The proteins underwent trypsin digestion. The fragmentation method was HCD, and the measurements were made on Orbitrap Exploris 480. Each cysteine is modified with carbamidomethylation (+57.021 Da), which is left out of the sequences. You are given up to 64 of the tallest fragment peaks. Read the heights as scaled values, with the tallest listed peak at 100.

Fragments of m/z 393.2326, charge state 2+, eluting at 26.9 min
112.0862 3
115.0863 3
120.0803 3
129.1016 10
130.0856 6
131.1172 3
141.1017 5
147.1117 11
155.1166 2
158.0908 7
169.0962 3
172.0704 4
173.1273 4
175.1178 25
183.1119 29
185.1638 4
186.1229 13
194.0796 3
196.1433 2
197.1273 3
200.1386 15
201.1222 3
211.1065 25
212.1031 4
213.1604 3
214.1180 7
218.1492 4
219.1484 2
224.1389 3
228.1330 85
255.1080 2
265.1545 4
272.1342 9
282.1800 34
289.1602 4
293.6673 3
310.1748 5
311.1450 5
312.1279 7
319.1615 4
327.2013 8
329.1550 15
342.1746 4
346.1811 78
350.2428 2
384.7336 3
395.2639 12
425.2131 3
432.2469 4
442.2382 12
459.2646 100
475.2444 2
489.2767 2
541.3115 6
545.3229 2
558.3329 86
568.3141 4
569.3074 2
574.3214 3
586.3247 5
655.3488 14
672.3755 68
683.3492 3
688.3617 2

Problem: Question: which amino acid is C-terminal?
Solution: Residue: arginine (R).

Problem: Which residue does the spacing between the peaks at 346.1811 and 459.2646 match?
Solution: For a gap of 113.0835, the match is leucine or isoleucine (L/I), with residue mass 113.0841.

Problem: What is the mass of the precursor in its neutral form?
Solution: A neutral mass of 784.451 Da follows from (m/z − 1.00728) × 2.

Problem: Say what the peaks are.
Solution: y1 +R (175.12) | y2 +N (289.16) | y3 +G (346.18) | y4 +L (459.26) | y5 +V (558.33) | y6 +N (672.38) | b2 +LN (228.13) | b3 +V (327.20) | y1-NH3 (158.09) | y2-NH3 (272.13) | y3-NH3 (329.16) | y4-NH3 (442.24) | y5-NH3 (541.31) | y6-NH3 (655.35) | b2-NH3 (211.11) | b3-NH3 (310.17) | a2 (200.14) | int GN (172.07) | int VL-CO (185.16) | int NV-CO (186.12) | int VL (213.16) | int NV (214.12) | R-NH3 immonium (112.09)

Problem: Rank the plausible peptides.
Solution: LNVLGNR, 99%

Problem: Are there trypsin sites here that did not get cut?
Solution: No, none.

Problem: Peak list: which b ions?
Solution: b2 and b3.